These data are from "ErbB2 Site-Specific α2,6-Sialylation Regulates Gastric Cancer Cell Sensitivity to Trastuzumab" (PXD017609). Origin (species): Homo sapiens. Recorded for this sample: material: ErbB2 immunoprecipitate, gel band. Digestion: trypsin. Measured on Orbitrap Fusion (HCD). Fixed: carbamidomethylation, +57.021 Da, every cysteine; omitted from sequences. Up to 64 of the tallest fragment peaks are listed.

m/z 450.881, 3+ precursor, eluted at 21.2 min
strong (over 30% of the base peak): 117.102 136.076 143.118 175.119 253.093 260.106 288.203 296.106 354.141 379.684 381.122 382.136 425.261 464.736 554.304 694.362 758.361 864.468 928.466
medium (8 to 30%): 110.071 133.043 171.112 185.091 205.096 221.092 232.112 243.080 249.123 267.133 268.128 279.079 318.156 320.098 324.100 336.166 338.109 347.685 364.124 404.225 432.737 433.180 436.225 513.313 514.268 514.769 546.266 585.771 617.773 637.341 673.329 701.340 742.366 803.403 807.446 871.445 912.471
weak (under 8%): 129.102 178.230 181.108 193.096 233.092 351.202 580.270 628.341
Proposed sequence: VCYGLGM(ox)EHLR
Confidence in the match: near certain, 99%
Modifications: oxidation on M7
Cleavages seen: 9 of 10
Observed mass: 1349.621 Da
Annotation: 110.071 is imm. H, 133.043 is imm. C(cam), 136.076 is imm. Y, 175.119 is y1, 232.112 is a2, 260.106 is b2, 288.203 is y2, 347.685 is y6-CH4SO++, 379.684 is y6++, 381.122 is CYG internal, 404.225 is y7-CH4SO++, 425.261 is y3, 432.737 is y8-CH4SO++, 436.225 is y7++, 464.736 is y8++, 514.268 is y9-CH4SO++, 514.769 is y9-CH4SO++ iso1, 546.266 is y9++, 554.304 is y4, 617.773 is y10-NH3++, 637.341 is y5-CH4SO, 694.362 is y6-CH4SO, 701.340 is y5, 758.361 is y6, 807.446 is y7-CH4SO, 864.468 is y8-CH4SO, 871.445 is y7, 928.466 is y8